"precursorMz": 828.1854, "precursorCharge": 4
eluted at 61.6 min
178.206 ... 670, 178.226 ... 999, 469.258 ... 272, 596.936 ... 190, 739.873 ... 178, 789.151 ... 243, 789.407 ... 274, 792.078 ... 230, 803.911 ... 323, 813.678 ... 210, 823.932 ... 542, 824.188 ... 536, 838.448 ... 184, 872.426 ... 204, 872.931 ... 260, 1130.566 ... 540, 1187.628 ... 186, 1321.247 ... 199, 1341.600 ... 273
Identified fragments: {"739.873": "y12^2", "803.911": "y13^2", "872.426": "y14^2", "1130.566": "y19^2", "469.258": "b8^2", "823.932": "precursor-17^4", "824.188": "precursor-17^4+i", "872.931": "y14^2+i"}
Sequences that fit:
  FSRPAQLHIGFQALHQFC(cam)AQHGRPPRPR, about even, 60%
  something unlisted, about even, 40%

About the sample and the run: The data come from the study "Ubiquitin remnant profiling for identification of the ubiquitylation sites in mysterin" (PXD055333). The specimen is from Homo sapiens. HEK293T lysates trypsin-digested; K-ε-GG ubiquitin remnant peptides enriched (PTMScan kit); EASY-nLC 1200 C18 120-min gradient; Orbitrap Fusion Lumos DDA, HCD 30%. Proteins were proteolysed with trypsin. MS/MS on Orbitrap Fusion Lumos, fragmentation by HCD.